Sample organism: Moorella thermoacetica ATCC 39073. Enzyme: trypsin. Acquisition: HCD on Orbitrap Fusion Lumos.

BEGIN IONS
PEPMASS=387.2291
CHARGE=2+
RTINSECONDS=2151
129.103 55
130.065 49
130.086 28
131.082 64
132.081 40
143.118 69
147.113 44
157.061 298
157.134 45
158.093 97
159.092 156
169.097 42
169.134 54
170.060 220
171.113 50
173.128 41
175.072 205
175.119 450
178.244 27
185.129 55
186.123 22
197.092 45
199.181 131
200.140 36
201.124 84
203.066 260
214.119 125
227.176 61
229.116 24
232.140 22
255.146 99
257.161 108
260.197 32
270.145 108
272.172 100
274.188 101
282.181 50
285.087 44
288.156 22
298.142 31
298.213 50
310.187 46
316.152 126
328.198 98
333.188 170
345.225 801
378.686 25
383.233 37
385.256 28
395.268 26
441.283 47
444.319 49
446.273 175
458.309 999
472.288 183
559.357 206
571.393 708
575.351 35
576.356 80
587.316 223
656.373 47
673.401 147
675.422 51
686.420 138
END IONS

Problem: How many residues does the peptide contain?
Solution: 7 residues.

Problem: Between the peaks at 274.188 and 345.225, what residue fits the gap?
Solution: That is a gap of 71.037, so it matches alanine (A) (residue mass 71.037).

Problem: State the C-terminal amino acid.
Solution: Arginine, R.

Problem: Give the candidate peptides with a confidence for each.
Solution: SDLLAVR, 99%

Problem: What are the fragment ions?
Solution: [(458.309, "y4+"), (345.225, "y3+"), (571.393, "y5+"), (175.119, "y1+"), (203.066, "b2+"), (175.072, "a2+"), (686.420, "y6+"), (199.181, "int(LL-CO)"), (316.152, "b3+"), (257.161, "y2-NH3+"), (274.188, "y2+"), (328.198, "y3-NH3+"), (158.093, "y1-NH3+"), (201.124, "int(DL-CO)"), (143.118, "int(AV-CO)"), (227.176, "int(LL)"), (185.129, "int(LA)"), (298.213, "int(LLA)"), (171.113, "int(AV)"), (441.283, "y4-NH3+"), (157.134, "int(LA-CO)"), (298.142, "b3-H2O+"), (229.116, "int(DL)"), (288.156, "a3+")]
Further peaks fit a co-eluting peptide: VNLLTGR [z=2] - b2+ 214.119, y2+ 232.140, y3+ 333.188, y4+ 446.273, y5+ 559.357, y6+ 673.401